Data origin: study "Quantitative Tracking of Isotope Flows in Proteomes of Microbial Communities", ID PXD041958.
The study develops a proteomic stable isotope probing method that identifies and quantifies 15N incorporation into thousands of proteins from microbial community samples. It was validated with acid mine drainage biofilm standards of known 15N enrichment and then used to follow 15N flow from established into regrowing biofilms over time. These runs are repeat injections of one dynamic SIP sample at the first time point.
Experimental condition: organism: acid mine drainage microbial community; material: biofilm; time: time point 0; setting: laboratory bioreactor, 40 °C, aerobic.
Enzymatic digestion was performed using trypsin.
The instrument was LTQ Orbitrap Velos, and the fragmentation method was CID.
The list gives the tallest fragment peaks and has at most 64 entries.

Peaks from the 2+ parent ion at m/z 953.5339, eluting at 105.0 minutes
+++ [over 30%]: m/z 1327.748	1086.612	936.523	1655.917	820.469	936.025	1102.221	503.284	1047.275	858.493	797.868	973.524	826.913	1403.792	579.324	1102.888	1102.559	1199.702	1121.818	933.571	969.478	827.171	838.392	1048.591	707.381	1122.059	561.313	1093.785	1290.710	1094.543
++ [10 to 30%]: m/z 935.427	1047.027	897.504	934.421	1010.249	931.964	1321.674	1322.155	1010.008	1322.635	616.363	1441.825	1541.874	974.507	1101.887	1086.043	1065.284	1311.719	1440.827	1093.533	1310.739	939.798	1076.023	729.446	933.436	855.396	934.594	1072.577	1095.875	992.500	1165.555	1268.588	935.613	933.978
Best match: LHNTIQILDELINLEK
Reliability: almost certain
Chemical formula: C85H144N22O27; Theoretical neutral mass: 1905.0571 Da; Backbone bonds with an ion: 11 of 15; Order not shown by the fragments: L1-H2, N13-K16
Ion assignments: {"503.284": "y4", "561.313": "b5-18", "579.324": "b5", "616.363": "y5", "707.381": "b6", "729.446": "y6", "820.469": "b7", "858.493": "y7", "973.524": "y8", "1048.591": "b9", "1086.612": "y9", "1199.702": "y10", "1290.710": "b11", "1310.739": "y11-17", "1327.748": "y11", "1403.792": "b12", "1440.827": "y12", "1441.825": "y12 iso1", "1541.874": "y13", "1655.917": "y14"}